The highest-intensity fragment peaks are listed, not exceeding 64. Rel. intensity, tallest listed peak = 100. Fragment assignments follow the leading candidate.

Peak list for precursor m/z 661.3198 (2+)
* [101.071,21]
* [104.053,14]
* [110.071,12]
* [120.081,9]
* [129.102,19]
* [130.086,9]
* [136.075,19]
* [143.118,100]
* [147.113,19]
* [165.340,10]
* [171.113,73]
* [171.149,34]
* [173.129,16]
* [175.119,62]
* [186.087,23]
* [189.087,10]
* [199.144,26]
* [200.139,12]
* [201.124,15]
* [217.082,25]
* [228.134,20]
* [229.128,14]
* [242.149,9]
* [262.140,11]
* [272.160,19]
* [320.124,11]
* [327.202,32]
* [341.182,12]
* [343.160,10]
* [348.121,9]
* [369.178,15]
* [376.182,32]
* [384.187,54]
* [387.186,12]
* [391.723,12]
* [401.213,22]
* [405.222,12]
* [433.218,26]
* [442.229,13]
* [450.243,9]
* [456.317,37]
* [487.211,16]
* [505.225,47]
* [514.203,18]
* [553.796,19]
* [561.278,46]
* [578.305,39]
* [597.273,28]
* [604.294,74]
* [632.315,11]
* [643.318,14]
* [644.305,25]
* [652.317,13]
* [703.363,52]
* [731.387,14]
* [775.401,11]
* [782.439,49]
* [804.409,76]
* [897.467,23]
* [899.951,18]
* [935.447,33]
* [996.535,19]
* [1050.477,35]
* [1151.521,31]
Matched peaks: immonium M (104.053) | y1-H2O (129.102) | y1-NH3 (130.086) | a2 (143.118) | y1 (147.113) | b2 (171.113) | int(TV-CO) (173.129) | int(TD-CO) (189.087) | int(TV) (201.124) | int(TD) (217.082) | y2 (262.140) | b3 (272.160) | int(VEN) (343.160) | int(TDM) (348.121) | b4-H2O (369.178) | y3 (376.182) | b4 (387.186) | int(VVEN) (442.229) | y4-H2O (487.211) | y4 (505.225) | y5 (604.294) | precursor-H2O 2+ (652.317) | y6 (703.363) | y7 (804.409) | y8 (935.447) | y9 (1050.477) | y10 (1151.521)
Potential peptides:
* GLTDMTVVENDK	0.99
PTMs: none
Molecular formula: C54H92N14O22S
Theoretical neutral mass: 1320.6231 Da
Intensity explained: 49%
Backbone bonds with an ion: 10 of 11
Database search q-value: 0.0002
Taxon: Psylliodes chrysocephalus
Residues whose order the peaks leave open: G1-L2
Further peaks fit a co-eluting peptide: VVQVDPNDPLVK/2 at m/z 661.87, with b2 (199.144) | b3 (327.202) | y4 (456.317) | y7 (782.439) | y8 (897.467) | y9 (996.535)

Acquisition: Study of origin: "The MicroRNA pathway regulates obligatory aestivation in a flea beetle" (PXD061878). Sample from Psylliodes chrysocephalus. Conditions of this sample: material: whole body, adult females (pool of 4). Proteins were cut into peptides with trypsin. Run on Q Exactive, fragmented with HCD.